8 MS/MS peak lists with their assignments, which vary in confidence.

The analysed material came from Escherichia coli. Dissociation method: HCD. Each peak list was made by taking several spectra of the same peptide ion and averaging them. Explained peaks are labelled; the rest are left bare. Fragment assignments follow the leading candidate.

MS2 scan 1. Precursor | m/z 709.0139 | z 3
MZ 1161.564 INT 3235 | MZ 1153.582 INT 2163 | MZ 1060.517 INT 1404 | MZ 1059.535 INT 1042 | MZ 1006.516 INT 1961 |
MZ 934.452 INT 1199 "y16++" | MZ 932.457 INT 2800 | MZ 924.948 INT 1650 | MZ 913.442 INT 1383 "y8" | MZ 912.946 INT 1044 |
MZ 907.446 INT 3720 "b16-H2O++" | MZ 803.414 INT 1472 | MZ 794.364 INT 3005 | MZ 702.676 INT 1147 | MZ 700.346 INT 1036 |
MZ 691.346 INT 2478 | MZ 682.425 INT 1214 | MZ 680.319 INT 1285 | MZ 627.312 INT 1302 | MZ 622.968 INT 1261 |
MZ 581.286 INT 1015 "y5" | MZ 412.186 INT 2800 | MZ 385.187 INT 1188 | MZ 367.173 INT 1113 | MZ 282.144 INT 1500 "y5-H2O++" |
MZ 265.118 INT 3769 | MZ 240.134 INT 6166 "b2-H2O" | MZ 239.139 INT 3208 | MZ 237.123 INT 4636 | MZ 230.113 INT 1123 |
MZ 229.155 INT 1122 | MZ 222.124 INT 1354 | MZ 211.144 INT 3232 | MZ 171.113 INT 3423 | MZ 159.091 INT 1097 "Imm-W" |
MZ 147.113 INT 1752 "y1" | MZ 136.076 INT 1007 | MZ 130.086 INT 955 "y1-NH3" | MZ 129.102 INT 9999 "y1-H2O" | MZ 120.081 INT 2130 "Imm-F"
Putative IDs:
* EKPT(carb)WLEVDAGKM(ox)EGTFK - 60%

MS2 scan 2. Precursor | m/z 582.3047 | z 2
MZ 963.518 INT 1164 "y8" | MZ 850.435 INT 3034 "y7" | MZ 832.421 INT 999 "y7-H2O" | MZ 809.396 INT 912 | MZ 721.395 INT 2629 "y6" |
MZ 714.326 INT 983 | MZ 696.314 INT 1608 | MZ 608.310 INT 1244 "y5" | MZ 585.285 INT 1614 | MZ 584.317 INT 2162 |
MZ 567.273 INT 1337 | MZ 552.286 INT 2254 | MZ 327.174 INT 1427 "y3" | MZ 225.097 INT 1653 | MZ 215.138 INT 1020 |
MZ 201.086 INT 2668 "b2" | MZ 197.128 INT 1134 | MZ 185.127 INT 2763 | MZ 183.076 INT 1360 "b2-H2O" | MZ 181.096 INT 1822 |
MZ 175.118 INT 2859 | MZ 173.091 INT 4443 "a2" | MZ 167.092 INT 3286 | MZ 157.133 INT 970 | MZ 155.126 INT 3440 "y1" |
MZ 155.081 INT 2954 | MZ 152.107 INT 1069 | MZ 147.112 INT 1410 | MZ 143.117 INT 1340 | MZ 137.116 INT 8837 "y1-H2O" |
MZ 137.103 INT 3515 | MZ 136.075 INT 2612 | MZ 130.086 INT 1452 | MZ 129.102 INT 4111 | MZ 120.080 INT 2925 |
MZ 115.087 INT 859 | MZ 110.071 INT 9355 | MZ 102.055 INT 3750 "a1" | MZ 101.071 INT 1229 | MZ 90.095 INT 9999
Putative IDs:
* EALELR(+10)DGDK(+8) - 99%
Modifications: a heavy SILAC label on R6 and a heavy SILAC label on K10; Chemical formula: C35[13C]12H80N8[15N]6O19; Backbone bonds with an ion: 6 of 9; Source protein: Enolase (eno, P0A6P9); Location: 47-56; Taxon: Escherichia coli

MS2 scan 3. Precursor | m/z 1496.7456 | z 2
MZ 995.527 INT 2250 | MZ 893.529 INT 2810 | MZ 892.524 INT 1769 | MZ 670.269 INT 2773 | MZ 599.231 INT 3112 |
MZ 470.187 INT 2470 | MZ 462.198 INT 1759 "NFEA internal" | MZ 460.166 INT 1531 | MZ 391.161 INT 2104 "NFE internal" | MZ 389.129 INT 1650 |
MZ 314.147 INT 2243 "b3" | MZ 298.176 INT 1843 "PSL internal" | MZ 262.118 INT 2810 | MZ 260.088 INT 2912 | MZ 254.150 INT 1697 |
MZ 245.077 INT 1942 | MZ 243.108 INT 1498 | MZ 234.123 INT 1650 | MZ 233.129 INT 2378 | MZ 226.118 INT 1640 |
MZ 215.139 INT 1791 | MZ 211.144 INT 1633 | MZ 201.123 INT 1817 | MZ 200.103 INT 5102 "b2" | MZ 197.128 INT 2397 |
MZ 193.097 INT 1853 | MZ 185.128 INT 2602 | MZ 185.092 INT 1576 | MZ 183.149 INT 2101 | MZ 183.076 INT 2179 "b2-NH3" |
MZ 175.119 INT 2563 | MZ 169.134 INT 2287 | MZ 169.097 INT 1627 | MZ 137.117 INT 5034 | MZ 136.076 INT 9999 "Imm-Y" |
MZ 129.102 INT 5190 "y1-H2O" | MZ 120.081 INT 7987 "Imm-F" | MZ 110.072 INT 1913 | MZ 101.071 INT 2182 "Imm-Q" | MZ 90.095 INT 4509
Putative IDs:
* AQNFEAVAQYQF(deam)DFGLRPSLAYLQSK - 60%

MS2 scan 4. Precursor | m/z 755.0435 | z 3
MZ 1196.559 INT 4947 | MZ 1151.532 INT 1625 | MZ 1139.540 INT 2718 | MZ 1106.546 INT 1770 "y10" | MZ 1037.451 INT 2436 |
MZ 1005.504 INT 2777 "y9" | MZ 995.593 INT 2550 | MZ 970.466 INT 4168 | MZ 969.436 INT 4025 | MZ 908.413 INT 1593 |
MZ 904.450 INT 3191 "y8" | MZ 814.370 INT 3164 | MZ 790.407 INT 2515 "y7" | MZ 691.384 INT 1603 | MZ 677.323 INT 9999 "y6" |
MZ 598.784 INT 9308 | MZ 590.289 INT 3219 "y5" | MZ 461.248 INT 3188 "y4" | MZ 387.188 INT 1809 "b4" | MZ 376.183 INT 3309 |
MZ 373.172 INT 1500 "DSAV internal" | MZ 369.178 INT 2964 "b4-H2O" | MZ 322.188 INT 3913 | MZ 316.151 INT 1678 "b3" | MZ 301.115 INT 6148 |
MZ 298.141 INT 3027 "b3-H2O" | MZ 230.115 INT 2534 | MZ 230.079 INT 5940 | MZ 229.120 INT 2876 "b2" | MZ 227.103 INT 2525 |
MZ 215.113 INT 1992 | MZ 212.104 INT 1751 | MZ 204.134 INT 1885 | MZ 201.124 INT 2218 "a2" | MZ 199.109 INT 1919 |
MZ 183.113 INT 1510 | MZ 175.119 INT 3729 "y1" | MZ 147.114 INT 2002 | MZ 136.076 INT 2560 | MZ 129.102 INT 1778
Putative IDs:
* LDSAVT(me)NLNNTTTNLSEAQSR - 99%
Modifications: methylation on T6; Chemical formula: C91H155N29O38; Backbone bonds with an ion: 11 of 20; Source protein: Flagellin (fliC, P04949); Location: 435-455; Taxon: Escherichia coli

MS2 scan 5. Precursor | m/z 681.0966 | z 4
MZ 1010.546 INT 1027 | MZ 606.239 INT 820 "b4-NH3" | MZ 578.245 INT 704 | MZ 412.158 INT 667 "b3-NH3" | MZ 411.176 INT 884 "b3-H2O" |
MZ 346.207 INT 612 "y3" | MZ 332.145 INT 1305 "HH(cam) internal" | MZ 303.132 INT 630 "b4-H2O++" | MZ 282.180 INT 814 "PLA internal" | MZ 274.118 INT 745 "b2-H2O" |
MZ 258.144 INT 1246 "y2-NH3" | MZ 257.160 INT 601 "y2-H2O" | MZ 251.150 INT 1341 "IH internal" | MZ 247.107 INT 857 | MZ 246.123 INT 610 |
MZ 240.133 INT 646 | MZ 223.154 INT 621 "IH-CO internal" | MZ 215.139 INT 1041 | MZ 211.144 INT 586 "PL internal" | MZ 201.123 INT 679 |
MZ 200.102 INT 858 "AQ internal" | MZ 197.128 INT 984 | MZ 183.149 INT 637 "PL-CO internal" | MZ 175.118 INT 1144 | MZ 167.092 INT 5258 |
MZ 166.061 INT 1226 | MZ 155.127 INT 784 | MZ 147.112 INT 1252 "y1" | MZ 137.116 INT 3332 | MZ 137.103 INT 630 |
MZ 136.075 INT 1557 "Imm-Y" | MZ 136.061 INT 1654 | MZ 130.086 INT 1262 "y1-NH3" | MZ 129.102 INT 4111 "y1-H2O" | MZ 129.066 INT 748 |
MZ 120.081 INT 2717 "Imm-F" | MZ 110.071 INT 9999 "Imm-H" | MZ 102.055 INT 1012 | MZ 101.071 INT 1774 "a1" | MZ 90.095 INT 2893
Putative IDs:
* QYHH(cam)PLAIHLDHHTKFDDIAQK - 15%
* QYHHPLAIHLDHHTK(cam)FDDIAQK - 10%
* QYHHPLAIHLDHH(cam)TKFDDIAQK - 10%
* QYHHPLAIHLDH(cam)HTKFDDIAQK - 5%
Positional isomers that this scan does not fully resolve.

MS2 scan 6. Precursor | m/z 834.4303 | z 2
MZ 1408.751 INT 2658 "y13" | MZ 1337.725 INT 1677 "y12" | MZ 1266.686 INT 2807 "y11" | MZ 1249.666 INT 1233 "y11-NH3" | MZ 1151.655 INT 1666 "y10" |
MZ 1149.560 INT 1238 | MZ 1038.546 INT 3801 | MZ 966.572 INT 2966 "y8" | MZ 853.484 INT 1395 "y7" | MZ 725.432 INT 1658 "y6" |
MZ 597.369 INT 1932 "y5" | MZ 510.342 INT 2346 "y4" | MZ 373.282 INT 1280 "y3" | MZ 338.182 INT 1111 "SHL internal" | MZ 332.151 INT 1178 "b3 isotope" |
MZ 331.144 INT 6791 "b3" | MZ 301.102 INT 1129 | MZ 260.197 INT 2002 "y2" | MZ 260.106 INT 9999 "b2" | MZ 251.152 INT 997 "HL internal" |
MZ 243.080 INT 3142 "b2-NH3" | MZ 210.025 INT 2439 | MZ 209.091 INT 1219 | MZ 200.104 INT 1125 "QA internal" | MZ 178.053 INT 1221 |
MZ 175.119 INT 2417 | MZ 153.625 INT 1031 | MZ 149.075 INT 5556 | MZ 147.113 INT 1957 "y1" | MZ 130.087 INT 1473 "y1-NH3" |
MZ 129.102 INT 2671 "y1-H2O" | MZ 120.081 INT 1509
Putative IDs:
* MQAAS(fo)GQLQQSHLLK - 99%
Modifications: formylation on S5; Chemical formula: C70H118N22O23S; Backbone bonds with an ion: 12 of 14; Source protein: Large ribosomal subunit protein uL29 (rpmC, P0A7M6); Location: 30-44; Taxon: Escherichia coli

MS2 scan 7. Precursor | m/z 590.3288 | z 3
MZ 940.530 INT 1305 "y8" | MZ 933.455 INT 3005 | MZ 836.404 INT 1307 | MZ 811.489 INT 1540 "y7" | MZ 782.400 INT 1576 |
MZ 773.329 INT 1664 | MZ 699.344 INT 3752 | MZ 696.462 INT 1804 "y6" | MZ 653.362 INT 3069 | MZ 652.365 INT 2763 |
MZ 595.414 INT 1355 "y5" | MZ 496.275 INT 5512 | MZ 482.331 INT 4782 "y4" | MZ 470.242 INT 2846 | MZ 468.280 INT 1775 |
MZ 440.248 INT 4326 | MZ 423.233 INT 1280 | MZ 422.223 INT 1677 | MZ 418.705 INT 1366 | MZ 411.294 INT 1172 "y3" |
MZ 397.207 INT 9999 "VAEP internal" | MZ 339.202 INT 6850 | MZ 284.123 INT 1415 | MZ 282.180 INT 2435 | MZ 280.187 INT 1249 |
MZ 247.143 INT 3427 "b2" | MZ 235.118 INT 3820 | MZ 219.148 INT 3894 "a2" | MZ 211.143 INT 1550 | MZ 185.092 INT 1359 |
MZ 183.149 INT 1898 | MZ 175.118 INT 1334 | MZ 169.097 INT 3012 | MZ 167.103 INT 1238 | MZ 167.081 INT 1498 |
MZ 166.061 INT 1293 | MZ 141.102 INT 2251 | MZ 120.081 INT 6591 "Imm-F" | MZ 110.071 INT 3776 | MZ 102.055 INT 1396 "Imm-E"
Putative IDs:
* VFVAEPSVEDTIAILR(+10) - 90%
Modifications: a heavy SILAC label on R16; Chemical formula: C74[13C]6H131N15[15N]4O25; Backbone bonds with an ion: 7 of 15; Source protein: Chaperone protein ClpB (clpB, P63284); Location: 336-351; Taxon: Escherichia coli

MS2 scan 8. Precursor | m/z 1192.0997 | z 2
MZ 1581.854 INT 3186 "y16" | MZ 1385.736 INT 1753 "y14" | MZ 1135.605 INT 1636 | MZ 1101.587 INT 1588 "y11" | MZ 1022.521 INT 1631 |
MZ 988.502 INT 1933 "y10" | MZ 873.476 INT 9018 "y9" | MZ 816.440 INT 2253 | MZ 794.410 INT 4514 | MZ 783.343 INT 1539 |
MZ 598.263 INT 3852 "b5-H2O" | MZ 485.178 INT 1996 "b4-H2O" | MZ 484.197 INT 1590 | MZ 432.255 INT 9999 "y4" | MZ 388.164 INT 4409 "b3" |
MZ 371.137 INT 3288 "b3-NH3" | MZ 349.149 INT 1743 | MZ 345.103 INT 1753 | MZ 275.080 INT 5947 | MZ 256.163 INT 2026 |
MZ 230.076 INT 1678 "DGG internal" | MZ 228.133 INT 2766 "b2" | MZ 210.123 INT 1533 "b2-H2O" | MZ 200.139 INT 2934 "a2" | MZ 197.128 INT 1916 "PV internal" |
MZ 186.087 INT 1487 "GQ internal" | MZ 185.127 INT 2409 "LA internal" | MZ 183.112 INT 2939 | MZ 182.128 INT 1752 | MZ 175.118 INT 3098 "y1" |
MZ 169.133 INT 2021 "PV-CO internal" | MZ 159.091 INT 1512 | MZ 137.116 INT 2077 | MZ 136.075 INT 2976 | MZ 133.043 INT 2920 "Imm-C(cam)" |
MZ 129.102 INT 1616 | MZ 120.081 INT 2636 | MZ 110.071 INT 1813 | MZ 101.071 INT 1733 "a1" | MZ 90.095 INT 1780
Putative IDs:
* QVC(cam)N(deam)LADPVGQVIDGGVLDSGLR - 70%
* QVC(cam)NLADPVGQ(deam)VIDGGVLDSGLR - 10%
* Q(deam)VC(cam)NLADPVGQVIDGGVLDSGLR - 10%
Positional isomers that this scan does not fully resolve.
Source protein: Gamma-glutamyl phosphate reductase (proA, P07004); Location: 82-104; Taxon: Escherichia coli